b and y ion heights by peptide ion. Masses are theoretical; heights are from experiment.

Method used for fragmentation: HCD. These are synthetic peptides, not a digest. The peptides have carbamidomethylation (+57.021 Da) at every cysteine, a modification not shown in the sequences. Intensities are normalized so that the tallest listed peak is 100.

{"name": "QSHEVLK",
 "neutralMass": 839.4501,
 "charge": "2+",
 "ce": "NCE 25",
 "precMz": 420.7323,
 "mzs": [147.113,313.187,625.367,260.197,488.308,712.399,359.265,694.352,356.703,581.268,216.098,482.199,353.157],
 "intensities": [100,47,46,39,34,31,27,25,17,16,11,7,2],
 "label": ["y1","y5^2","y5","y2","y4","y6","y3","b6","y6^2","b5","b2","b4","b3"]}

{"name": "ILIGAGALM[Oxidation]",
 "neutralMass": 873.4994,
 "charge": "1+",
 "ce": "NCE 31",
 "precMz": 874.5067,
 "mzs": [279.137,166.053,596.377,535.254,407.196,227.175,478.233,350.174,525.340,648.339,397.281],
 "intensities": [100,68,58,55,52,42,31,18,17,16,13],
 "label": ["y2","y1","b7","y6","y4","b2","y5","y3","b6","y7","b4"]}

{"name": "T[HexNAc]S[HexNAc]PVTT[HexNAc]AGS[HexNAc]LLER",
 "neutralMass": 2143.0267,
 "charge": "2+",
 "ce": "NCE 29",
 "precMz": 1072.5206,
 "mzs": [1549.796,1353.674,775.401,175.119,417.246,304.162,530.330],
 "intensities": [100,34,28,23,20,17,7],
 "label": ["y11","y9","y11^2","y1","y3","y2","y4"]}

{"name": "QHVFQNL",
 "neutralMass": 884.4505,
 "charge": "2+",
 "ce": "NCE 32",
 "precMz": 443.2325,
 "mzs": [365.193,266.125,512.262,132.102,640.320,246.145,754.363,256.634,320.664],
 "intensities": [100,58,53,37,22,16,10,4,4],
 "label": ["b3","b2","b4","y1","b5","y2","b6","b4^2","b5^2"]}

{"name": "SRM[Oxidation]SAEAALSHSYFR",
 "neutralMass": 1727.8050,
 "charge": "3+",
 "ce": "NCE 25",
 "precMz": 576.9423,
 "mzs": [572.283,796.374,820.362,355.174,398.690,410.685,709.342,455.233,526.270,579.272,743.343,467.227,909.458,933.446,1020.478],
 "intensities": [100,100,100,75,75,75,75,50,50,50,50,25,25,25,25],
 "label": ["y4","y6","b8","y5^2","y6^2","b8^2","y5","y7^2","y9^2","b11^2","y13^2","b9^2","y7","b9","b10"]}

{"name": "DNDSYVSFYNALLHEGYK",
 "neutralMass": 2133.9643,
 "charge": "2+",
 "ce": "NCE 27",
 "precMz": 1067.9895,
 "mzs": [1441.711,1207.611,1540.779,1354.679,633.299,1044.547,595.199,930.504,746.383,432.136,895.941,1703.843,367.198,694.268,953.455,345.104,721.359,852.425,230.077,496.240,770.893,859.467,147.113,1010.476,1091.432,310.176],
 "intensities": [100,45,36,29,22,22,17,16,15,14,13,12,10,10,10,9,9,8,7,7,7,7,6,6,5,4],
 "label": ["y12","y10","y13","y11","y5","y9","b5","y8","y6","b4","y15^2","y14","y3","b6","y16^2","b3","y12^2","y14^2","b2","y4","y13^2","y7","y1","y17^2","b9","y2"]}

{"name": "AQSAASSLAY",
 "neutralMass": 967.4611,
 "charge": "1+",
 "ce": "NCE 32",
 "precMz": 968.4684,
 "mzs": [200.103,358.172,287.135,429.209,253.118,611.304,769.373,516.241,603.273,787.394,182.081],
 "intensities": [100,90,76,71,43,39,30,27,27,24,20],
 "label": ["b2","b4","b3","b5","y2","y6","y8","b6","b7","b9","y1"]}

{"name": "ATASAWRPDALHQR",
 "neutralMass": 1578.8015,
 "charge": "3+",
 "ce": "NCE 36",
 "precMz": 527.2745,
 "mzs": [704.366,668.847,625.331,624.358,836.437,173.092,589.812,175.119,754.889,440.236,303.178,496.773,220.622,418.722,739.385,956.458],
 "intensities": [100,91,39,33,32,26,26,25,18,10,7,5,4,3,2,2],
 "label": ["y12^2","y11^2","y10^2","y5","y7","b2","y9^2","y1","y13^2","y3","y2","y8^2","y3^2","y7^2","y6","b9"]}

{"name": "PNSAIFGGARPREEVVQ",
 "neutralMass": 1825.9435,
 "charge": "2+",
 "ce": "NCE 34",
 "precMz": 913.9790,
 "mzs": [370.172,741.876,212.103,299.135,840.944,856.452,791.410,147.076,483.256,971.506,246.145,1344.702,677.355,865.453,1197.633,612.833,808.431,630.325,599.320,672.855,729.397,764.915,1457.786],
 "intensities": [100,77,68,56,46,44,38,33,33,27,21,15,14,13,13,10,10,8,7,7,6,6,4],
 "label": ["b4","b14^2","b2","b3","b16^2","y7","b15^2","y1","b5","b10","y2","y12","b13^2","y16^2","y11","b12^2","y15^2","b6","y11^2","y12^2","y13^2","y14^2","y13"]}

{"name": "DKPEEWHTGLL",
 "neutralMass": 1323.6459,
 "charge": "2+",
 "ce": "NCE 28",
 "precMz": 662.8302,
 "mzs": [1081.531,541.269,244.129,540.314,597.283,605.317,540.741,922.405,726.393,984.479,855.436,512.230,132.102,245.186,403.255,599.267,302.207,341.182,470.225,785.346,1023.453,1080.474,1193.559],
 "intensities": [100,75,41,22,20,17,16,13,12,10,9,7,6,6,6,4,2,2,2,2,2,2,1],
 "label": ["y9","y9^2","b2","y5","b10^2","y10^2","b9^2","b7","y6","y8","y7","b8^2","y1","y2","y4","b5","y3","b3","b4","b6","b8","b9","b10"]}

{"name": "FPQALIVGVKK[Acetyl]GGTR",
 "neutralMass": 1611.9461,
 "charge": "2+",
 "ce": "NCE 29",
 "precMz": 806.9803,
 "mzs": [844.500,943.568,733.446,1056.652,557.308,1240.774,670.392,444.224,1169.736,684.920,688.410,620.890,1368.832,373.187,560.315,769.461,390.210,787.478,245.128,585.372,175.119,925.551,528.830,826.482,1223.751],
 "intensities": [100,99,84,75,42,35,34,33,33,28,22,21,18,17,17,16,12,11,9,8,4,4,3,3,3],
 "label": ["y8","y9","y14^2","y10","b5","y12","b6","b4","y11","y13^2","y6","y12^2","y13","b3","y5","b7","y4","y7","b2","y11^2","y1","b9","y10^2","b8","b11"]}

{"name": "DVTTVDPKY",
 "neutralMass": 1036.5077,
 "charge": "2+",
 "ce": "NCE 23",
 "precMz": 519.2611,
 "mzs": [823.420,407.229,215.103,722.372,412.213,621.324,316.150,522.256,417.198,182.081,631.293,310.176,516.266,856.441],
 "intensities": [100,50,41,30,21,20,13,13,8,6,4,2,2,2],
 "label": ["y7","y3","b2","y6","y7^2","y5","b3","y4","b4","y1","b6","y2","b5","b8"]}